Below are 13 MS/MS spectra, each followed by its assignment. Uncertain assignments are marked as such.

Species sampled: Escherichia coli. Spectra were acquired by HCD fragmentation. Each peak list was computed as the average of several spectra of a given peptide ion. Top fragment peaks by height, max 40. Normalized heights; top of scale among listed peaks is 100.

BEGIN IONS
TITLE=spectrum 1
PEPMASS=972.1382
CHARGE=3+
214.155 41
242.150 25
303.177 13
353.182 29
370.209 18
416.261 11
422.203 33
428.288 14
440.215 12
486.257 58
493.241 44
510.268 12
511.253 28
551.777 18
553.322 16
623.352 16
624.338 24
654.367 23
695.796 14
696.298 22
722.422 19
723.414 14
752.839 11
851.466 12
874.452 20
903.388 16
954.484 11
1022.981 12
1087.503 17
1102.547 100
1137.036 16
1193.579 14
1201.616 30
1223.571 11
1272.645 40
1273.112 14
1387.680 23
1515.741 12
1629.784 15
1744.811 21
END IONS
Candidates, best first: {"QLQSALVETAQN[Deamidated]N[Deamidated]QDAVMPGYTHLQR": 0.99}
Modifications: deamidation on N12 and deamidation on N13; Species: Escherichia coli; Residues the ladder does not order: Q1-L2, S4-N13, G20-Y21, Q25-R26
Fragment annotation:
- a2, 214.155
- b2, 242.150
- y2, 303.177
- b3-NH3, 353.182
- b3, 370.209
- y3, 416.261
- b4-NH3, 440.215
- y8 2+, 486.257
- b5-H2O, 510.268
- b5-NH3, 511.253
- y9 2+, 551.777
- y4, 553.322
- b6-H2O, 623.352
- b6-NH3, 624.338
- y5, 654.367
- b7-H2O, 722.422
- b7-H2O 13C, 723.414
- b8-H2O, 851.466
- y7, 874.452
- y8-NH3, 954.484
- y9, 1102.547
- y10, 1201.616
- y11, 1272.645
- y23 2+, 1273.112
- y12, 1387.680
- y13, 1515.741

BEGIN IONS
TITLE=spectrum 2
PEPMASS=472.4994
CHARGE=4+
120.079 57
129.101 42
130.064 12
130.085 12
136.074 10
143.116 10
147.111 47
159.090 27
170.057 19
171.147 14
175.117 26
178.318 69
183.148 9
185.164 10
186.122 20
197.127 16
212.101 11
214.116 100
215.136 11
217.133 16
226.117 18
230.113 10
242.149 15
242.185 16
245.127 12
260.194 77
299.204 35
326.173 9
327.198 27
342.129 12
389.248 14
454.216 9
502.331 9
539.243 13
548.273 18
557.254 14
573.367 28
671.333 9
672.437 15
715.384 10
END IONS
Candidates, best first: {"QLAEDPFNNWVALNKK": 0.90}
Modifications: none; Species: Escherichia coli; Residues the ladder does not order: Q1-L2, A3-D5, P6-W10, N14-K15
Fragment annotation:
- imm F, 120.079
- y1-H2O, 129.101
- y1-NH3, 130.085
- y1, 147.111
- imm W, 159.090
- b2, 242.149
- int(EDP), 342.129
- y3, 389.248
- y4, 502.331
- b5-H2O, 539.243
- b5, 557.254
- y5, 573.367
- y6, 672.437

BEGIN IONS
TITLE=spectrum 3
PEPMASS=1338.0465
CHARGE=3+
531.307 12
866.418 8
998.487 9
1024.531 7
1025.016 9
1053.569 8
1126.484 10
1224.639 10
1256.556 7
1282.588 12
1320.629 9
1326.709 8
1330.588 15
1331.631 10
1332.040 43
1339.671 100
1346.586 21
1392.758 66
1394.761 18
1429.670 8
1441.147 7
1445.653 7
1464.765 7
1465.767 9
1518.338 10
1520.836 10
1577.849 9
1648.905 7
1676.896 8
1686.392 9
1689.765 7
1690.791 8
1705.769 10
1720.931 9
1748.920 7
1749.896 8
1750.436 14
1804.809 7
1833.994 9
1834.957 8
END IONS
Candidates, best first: {"QEAALGAGAAHSEALN[Deamidated]FIVNTILAQKPELSAQLTAIGHR": 0.30, "QEAALGAGAAHSEALNFIVN[Deamidated]TILAQKPELSAQLTAIGHR": 0.30}
Too few site-determining ions to place the modification firmly.
Fragment annotation for the leading candidate:
- b21-H2O 2+, 1025.016
- y10, 1053.569
- prec-H2O 3+, 1332.040
- y13, 1392.758
- y27-H2O 2+, 1465.767
- y28 2+, 1518.338
- y14, 1520.836
- y29-H2O 2+, 1577.849
- y15, 1648.905
- y32 2+, 1686.392
- y34 2+, 1750.436
- y36-NH3 2+, 1833.994

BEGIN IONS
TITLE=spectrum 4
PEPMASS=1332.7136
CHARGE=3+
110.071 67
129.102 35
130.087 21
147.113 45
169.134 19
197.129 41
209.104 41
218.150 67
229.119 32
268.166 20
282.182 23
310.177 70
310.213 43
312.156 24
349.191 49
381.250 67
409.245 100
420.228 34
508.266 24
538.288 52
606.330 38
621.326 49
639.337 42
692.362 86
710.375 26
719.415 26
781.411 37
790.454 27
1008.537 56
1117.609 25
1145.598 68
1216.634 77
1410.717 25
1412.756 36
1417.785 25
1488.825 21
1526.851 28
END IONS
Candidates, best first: {"Q[Gln->pyro-Glu]VVVETAANLHAPVIIAGTPGTFTHAGTENLLALVSAMAK": 0.90}
Modifications: cyclisation to pyroglutamate on Q1; Species: Escherichia coli; Residues the ladder does not order: Q1-V3, N9-L10, P13-V14, I15-H25, G27-L32, V35-S36
Fragment annotation:
- imm H, 110.071
- y1-H2O, 129.102
- y1-NH3, 130.087
- y1, 147.113
- int(PV-CO), 169.134
- int(PV), 197.129
- int(HA), 209.104
- y2, 218.150
- int(VE), 229.119
- int(APV), 268.166
- a3, 282.182
- b3, 310.177
- int(PVI), 310.213
- y3, 349.191
- a4, 381.250
- b4, 409.245
- y4, 420.228
- b5, 538.288
- y6, 606.330
- b6-H2O, 621.326
- b6, 639.337
- b7-H2O, 692.362
- b7, 710.375
- y7, 719.415
- b8, 781.411
- y8, 790.454
- b10, 1008.537
- a11, 1117.609
- b11, 1145.598
- b12, 1216.634
- b14, 1412.756
- y14, 1417.785
- y15, 1488.825

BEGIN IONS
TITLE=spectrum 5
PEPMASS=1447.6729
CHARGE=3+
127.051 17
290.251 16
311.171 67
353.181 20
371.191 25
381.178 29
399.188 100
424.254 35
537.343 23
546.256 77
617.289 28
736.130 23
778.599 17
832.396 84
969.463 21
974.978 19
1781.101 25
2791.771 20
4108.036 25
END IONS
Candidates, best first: {"Q[Gln->pyro-Glu]TSVFAPN[Deamidated]VLILDQN[Deamidated]MTPSAFFPSSYFTYQEPGVMSADR": 0.60}
Fragment annotation:
- a4, 371.191
- b4-H2O, 381.178
- b4, 399.188
- b5, 546.256
- b6, 617.289
- y8, 832.396

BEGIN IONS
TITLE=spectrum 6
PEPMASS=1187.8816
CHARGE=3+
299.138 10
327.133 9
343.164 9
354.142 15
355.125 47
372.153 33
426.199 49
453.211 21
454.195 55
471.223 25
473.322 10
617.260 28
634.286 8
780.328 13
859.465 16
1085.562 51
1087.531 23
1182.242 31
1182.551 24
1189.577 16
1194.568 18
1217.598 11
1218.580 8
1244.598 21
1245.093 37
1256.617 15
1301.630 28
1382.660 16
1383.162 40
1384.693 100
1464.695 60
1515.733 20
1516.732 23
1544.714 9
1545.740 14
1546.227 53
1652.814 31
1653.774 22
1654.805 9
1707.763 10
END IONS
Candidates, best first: {"QENVYYYITTLN[Deamidated]ENYHMPAMPEGAEEGIRK": 0.45, "QENVYYYITTLNEN[Deamidated]YHMPAMPEGAEEGIRK": 0.40}
Too few site-determining ions to place the modification firmly.
Species: Escherichia coli
Fragment annotation for the leading candidate:
- int(YY-CO), 299.138
- int(YY), 327.133
- int(ENV), 343.164
- b3-H2O, 354.142
- b3-NH3, 355.125
- b3, 372.153
- int(VYY), 426.199
- b4-H2O, 453.211
- b4-NH3, 454.195
- b4, 471.223
- y4, 473.322
- b5-NH3, 617.260
- b5, 634.286
- b6-NH3, 780.328
- y8, 859.465
- y10, 1085.562
- y21 2+, 1194.568
- y22 2+, 1245.093
- y23 2+, 1301.630
- y24 2+, 1383.162
- y13, 1384.693
- y25 2+, 1464.695
- y14, 1515.733
- y14 13C, 1516.732
- y26 2+, 1546.227
- y15, 1652.814

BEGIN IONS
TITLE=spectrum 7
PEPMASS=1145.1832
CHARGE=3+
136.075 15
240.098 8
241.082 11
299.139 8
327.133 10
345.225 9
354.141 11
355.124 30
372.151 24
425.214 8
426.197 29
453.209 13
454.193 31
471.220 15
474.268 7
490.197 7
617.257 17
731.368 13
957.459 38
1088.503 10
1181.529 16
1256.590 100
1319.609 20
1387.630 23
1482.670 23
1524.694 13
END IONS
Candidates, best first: {"QENVYYYITTLN[Deamidated]ENYHMPAMPEGAEEGIR": 0.55, "QENVYYYITTLNEN[Deamidated]YHMPAMPEGAEEGIR": 0.35}
Too few site-determining ions to place the modification firmly.
Species: Escherichia coli
Fragment annotation for the leading candidate:
- imm Y, 136.075
- b2-H2O, 240.098
- b2-NH3, 241.082
- int(YY-CO), 299.139
- int(YY), 327.133
- y3, 345.225
- b3-H2O, 354.141
- b3-NH3, 355.124
- b3, 372.151
- int(VYY), 426.197
- b4-H2O, 453.209
- b4-NH3, 454.193
- b4, 471.220
- y4, 474.268
- int(YYY), 490.197
- b5-NH3, 617.257
- y7, 731.368
- y9, 957.459
- y10, 1088.503
- y12, 1256.590
- y13, 1387.630
- y14, 1524.694

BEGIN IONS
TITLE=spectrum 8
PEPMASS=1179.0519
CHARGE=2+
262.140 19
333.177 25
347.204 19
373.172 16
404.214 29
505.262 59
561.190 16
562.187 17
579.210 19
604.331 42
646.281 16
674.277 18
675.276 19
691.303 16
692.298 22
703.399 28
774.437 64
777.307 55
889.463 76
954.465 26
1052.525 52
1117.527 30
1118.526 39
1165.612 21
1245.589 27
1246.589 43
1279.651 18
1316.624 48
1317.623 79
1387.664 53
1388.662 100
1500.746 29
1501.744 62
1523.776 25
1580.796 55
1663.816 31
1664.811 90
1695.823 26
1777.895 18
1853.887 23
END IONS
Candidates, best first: {"PSTSMSADGPFNLYN[Deamidated]AVVTAADK": 0.99}
Modifications: deamidation on N15; Species: Escherichia coli; Residues the ladder does not order: P1-S4, S6-A7, P10-F11, D22-K23
Fragment annotation:
- y2, 262.140
- y3, 333.177
- b4, 373.172
- y4, 404.214
- y5, 505.262
- y6, 604.331
- y7, 703.399
- y8, 774.437
- b8, 777.307
- y9, 889.463
- y10, 1052.525
- y11, 1165.612
- y12, 1279.651
- y14, 1523.776
- y15, 1580.796
- y16, 1695.823
- y18, 1853.887

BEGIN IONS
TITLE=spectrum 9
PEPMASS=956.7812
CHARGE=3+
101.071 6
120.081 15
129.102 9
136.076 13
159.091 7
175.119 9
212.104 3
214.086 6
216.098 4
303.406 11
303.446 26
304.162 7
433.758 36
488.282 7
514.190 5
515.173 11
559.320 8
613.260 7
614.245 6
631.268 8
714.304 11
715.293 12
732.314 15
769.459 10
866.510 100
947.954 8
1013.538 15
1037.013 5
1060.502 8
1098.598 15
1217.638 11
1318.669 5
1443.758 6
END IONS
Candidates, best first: {"QGGSSDVTPNGFSAMNTGFM[Oxidation]PPLAAIER": 0.90}
Modifications: oxidation on M20; Residues the ladder does not order: Q1-V7, P9-N16, G18-F19, P22-L23, A25-I26
Fragment annotation:
- a1, 101.071
- imm F, 120.081
- y1, 175.119
- int(PN), 212.104
- int(NT), 216.098
- y2, 304.162
- y8 2+, 433.758
- y4, 488.282
- b6-H2O, 514.190
- b6-NH3, 515.173
- y5, 559.320
- b7-H2O, 613.260
- b7-NH3, 614.245
- b7, 631.268
- b8-H2O, 714.304
- b8-NH3, 715.293
- b8, 732.314
- y7, 769.459
- y8, 866.510
- y9, 1013.538
- y20-NH3 2+, 1060.502
- y11, 1217.638
- y12, 1318.669

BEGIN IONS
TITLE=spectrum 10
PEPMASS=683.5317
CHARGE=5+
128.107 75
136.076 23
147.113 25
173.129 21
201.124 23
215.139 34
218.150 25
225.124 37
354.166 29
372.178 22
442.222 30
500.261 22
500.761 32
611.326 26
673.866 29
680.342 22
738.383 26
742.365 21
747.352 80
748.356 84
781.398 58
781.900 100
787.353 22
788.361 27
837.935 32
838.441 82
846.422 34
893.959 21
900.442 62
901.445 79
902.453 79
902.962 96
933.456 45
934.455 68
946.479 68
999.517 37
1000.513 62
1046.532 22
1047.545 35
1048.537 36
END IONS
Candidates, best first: {"QYITALN[Deamidated]IIHYM[Oxidation]HDKYSYEASLMALHDR": 0.50, "QYITALN[Deamidated]IIHYMHDKYSYEASLM[Oxidation]ALHDR": 0.10}
Too few site-determining ions to place the modification firmly.
Fragment annotation for the leading candidate:
- imm Y, 136.076
- y5, 611.326
- y6, 742.365
- b7-NH3, 788.361
- y7-NH3, 838.441
- b8-NH3, 901.445
- b8-NH3 13C, 902.453
- y23 3+, 946.479
- b17-NH3 2+, 1046.532

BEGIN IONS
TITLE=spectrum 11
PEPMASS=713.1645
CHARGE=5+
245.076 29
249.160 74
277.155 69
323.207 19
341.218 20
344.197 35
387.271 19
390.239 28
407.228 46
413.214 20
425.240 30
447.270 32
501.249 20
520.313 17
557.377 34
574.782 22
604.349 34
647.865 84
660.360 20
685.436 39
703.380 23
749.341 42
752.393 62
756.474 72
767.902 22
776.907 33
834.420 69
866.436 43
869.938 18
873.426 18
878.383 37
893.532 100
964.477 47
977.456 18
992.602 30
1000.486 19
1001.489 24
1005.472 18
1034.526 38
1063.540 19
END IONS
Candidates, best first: {"QIVTLTYPHIGNVGTNDADEESSQVHAQGLVIR": 0.90}
Modifications: none; Species: Escherichia coli; Residues the ladder does not order: Q1-V3, T4-D17, S23-Q24, G29-L30, V31-R33
Fragment annotation:
- int(DE), 245.076
- b3-H2O, 323.207
- b3, 341.218
- y3, 387.271
- b4-NH3, 425.240
- y8 2+, 447.270
- y5, 557.377
- y11 2+, 604.349
- y12 2+, 647.865
- b12-H2O 2+, 660.360
- y6, 685.436
- y13-H2O 2+, 703.380
- y7, 756.474
- y14-H2O 2+, 767.902
- y14 2+, 776.907
- y15 2+, 834.420
- y16 2+, 869.938
- y8, 893.532
- y9, 992.602

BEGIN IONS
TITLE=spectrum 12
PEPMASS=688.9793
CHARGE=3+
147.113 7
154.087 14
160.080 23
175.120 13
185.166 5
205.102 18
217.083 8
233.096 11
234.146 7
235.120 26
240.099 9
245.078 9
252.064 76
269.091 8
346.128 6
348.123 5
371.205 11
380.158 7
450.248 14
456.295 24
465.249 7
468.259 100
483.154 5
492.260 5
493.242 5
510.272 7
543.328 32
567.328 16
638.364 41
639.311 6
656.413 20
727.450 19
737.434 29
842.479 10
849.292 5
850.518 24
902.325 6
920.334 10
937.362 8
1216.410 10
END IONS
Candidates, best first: {"QQAS[Phospho]LEEQN[Deamidated]NDALSPAIR": 0.50, "QQAS[Phospho]LEEQNN[Deamidated]DALSPAIR": 0.35}
Too few site-determining ions to place the modification firmly.
Species: Escherichia coli
Fragment annotation for the leading candidate:
- y1, 175.120
- b2-NH3, 240.099
- y4, 456.295
- b5-H3PO4, 510.272
- y5, 543.328
- b6-H3PO4, 639.311
- y6, 656.413
- y7, 727.450
- y8, 842.479

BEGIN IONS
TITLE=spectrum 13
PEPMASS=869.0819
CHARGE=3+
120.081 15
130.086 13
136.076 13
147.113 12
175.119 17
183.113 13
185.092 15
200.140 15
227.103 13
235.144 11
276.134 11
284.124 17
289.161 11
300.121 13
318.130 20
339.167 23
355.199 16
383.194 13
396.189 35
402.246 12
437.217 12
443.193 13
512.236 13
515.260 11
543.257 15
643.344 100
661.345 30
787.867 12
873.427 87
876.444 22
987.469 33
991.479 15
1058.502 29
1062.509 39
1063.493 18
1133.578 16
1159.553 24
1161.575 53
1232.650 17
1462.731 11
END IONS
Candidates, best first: {"QVQGFEIN[Deamidated]GNTGSLTANPDC[Carbamidomethyl]VINR": 0.75, "QVQGFEINGN[Deamidated]TGSLTANPDC[Carbamidomethyl]VINR": 0.15}
Too few site-determining ions to place the modification firmly.
Species: Escherichia coli
Fragment annotation for the leading candidate:
- imm F, 120.081
- y1, 175.119
- a2, 200.140
- y2, 289.161
- b3-NH3, 339.167
- b4-NH3, 396.189
- y3, 402.246
- y7 2+, 437.217
- b5-NH3, 543.257
- y5, 661.345
- y7, 873.427
- y8, 987.469
- y9, 1058.502
- y10, 1159.553